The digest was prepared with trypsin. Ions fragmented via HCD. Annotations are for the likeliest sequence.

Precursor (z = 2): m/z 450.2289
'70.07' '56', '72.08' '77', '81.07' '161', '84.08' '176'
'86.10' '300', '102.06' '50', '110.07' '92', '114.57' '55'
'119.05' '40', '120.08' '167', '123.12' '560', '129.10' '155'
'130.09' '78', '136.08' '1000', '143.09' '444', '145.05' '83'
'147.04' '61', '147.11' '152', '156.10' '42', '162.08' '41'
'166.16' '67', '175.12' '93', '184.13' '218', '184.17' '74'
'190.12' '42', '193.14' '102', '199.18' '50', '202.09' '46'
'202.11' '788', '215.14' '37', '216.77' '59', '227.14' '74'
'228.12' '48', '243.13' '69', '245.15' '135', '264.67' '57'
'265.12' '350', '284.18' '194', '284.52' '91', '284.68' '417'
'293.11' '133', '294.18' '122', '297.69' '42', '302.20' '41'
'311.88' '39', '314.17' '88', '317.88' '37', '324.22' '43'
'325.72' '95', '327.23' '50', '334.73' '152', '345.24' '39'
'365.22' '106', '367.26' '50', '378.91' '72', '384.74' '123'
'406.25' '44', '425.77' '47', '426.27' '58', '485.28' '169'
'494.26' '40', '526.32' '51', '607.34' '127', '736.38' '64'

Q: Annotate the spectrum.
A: 136.08 [imm(Y)]; 265.12 [a2]; 86.10 [imm(L/I)]; 84.08 [imm(K-NH3)]; 120.08 [imm(F)]; 129.10 [y1-H2O]; 147.11 [y1]; 293.11 [b2]; 607.34 [y5]; 294.18 [y2]; 365.22 [y3]; 314.17 [internal LEA]; 130.09 [y1-NH3]; 736.38 [y6]; 102.06 [imm(E)]; 494.26 [y4]

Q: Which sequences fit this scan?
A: YELEAFK [99%]